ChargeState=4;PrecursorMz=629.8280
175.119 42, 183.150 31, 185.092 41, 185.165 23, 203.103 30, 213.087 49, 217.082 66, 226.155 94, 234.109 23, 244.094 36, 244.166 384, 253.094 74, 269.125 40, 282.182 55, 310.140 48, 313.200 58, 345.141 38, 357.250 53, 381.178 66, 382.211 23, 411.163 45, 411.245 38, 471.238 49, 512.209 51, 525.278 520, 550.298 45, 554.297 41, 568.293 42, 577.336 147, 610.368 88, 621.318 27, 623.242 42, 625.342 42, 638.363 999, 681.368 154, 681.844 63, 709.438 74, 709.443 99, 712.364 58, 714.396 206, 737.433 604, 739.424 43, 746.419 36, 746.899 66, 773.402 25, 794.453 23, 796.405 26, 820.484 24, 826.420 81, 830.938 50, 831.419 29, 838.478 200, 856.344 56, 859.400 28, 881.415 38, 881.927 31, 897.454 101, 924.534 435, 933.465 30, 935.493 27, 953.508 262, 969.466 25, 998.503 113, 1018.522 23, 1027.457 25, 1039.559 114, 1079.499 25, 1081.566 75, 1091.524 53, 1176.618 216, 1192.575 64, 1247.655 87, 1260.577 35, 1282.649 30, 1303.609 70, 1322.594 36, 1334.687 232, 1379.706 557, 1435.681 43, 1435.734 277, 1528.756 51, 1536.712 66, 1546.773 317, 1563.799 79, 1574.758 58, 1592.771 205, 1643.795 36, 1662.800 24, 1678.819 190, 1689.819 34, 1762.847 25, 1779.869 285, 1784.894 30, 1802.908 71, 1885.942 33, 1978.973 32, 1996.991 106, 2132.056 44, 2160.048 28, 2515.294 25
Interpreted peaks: 244.17 -> y2 +PK, 357.25 -> y3 +L, 577.34 -> y5 +GY, 714.40 -> y6 +H, 924.53 -> y8 +PL, 1039.56 -> y9 +D, 1176.62 -> y10 +H, 1247.66 -> y11 +A, 1334.69 -> y12 +S, 1435.73 -> y13 +T, 1563.80 -> y14 +Q, 1678.82 -> y15 +D, 1779.87 -> y16 +T, 313.20 -> b3 +GVR, 525.28 -> b5 +PD, 638.36 -> b6 +L, 737.43 -> b7 +V, 838.48 -> b8 +T, 953.51 -> b9 +D, 1081.57 -> b10 +Q, 1592.77 -> b15, 1689.82 -> b16 +P, 1802.91 -> b17 +L, 1996.99 -> b19 +HG, 2160.05 -> b20 +Y, 226.16 -> y2-H2O, 1546.77 -> y14-NH3, 773.40 -> y14-H2O++, 1762.85 -> y16-NH3, 881.93 -> y16-NH3++, 935.49 -> b9-H2O, 1574.76 -> b15-H2O, 1784.89 -> b17-H2O, 1978.97 -> b19-H2O, 610.37 -> a6, 709.44 -> a7, 2132.06 -> a20, 185.09 -> internal PD-CO, 213.09 -> internal PD, 217.08 -> internal TD, 244.09 -> internal DQ, 253.09 -> internal HD, 345.14 -> internal TDQ, 411.16 -> internal SAHD, 471.24 -> internal LHGY, 568.29 -> internal PLHGY
ID: GVRPDLVTDQTSAHDPLHGYLPK
Probability: 0.99
Competing matches: none
Modifications: none; Chemical formula: C111H174N32O35; Theoretical neutral mass: 2515.2819 Da; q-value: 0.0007; Neutral mass: 2515.283 Da; Residues the ladder does not order: G1-R3, P4-D5, P22-K23

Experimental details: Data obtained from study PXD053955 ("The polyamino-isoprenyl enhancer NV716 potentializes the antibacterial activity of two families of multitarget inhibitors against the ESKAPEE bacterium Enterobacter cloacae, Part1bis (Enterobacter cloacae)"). In terms of species, the sample is from Enterobacter cloacae. The sample: strain: ATCC 23355; material: cell lysate; extract: streptavidin enrichment of click-labelled proteins. Digestion protease: trypsin. Spectra from Q Exactive Plus. The peak lists were processed by MaxQuant, which moves fragments of known charge to their 1+ m/z.